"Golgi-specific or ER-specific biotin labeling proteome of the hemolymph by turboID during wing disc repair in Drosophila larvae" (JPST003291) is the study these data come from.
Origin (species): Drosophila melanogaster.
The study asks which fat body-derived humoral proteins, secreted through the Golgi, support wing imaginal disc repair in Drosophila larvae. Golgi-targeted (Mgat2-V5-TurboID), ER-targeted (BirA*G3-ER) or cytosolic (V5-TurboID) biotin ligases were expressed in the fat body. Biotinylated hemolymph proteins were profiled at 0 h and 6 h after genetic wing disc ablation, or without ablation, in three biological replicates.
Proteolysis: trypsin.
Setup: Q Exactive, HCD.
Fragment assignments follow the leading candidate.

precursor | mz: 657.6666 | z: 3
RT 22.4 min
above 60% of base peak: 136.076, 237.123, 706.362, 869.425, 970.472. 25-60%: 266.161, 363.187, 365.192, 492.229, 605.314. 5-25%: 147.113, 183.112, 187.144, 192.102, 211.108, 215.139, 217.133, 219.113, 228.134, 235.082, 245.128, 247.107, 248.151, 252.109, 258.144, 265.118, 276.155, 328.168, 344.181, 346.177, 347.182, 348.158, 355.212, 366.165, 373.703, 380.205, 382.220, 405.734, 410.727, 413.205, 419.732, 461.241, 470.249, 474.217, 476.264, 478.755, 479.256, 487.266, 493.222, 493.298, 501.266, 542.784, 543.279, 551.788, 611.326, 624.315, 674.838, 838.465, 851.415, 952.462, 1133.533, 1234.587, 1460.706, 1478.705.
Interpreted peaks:
706.362 → y6
869.425 → y7
970.472 → y8
136.076 → Y immonium
237.123 → int TY-CO
363.187 → y3
492.229 → y4
605.314 → y5
365.192 → b3
266.161 → int HK
474.217 → y4-H2O
1478.705 → y12
265.118 → int TY
1133.533 → y9
252.109 → int NH
187.144 → int TI-CO
347.182 → b3-H2O
348.158 → int TYT-H2O
147.113 → y1
217.133 → int PF-CO
476.264 → b4-NH3
258.144 → y2-H2O
211.108 → b2-NH3
410.727 → b7-H2O 2+
215.139 → int TI
247.107 → int TY-H2O
276.155 → y2
674.838 → b11-H2O 2+
501.266 → b8 2+
851.415 → y7-H2O
245.128 → int PF
346.177 → int PFT
228.134 → b2
1234.587 → y10
419.732 → b7 2+
328.168 → int PFT-H2O
624.315 → b10-H2O 2+
952.462 → y8-H2O
344.181 → int TIE
543.279 → b9-NH3 2+
542.784 → b9-H2O 2+
366.165 → int TYT
551.788 → b9 2+
1460.706 → y12-H2O
380.205 → int NHK
Candidate: LNHKPFTYTYTIESEK
Probability: 99%
Alternatives: -
Calculated monoisotopic mass: 1969.9785 Da
Matched intensity: 85%
Protein: Larval serum protein 1 beta chain (Lsp1beta, P11996)
Organism: Drosophila melanogaster
Precursor neutral mass: 1969.978 Da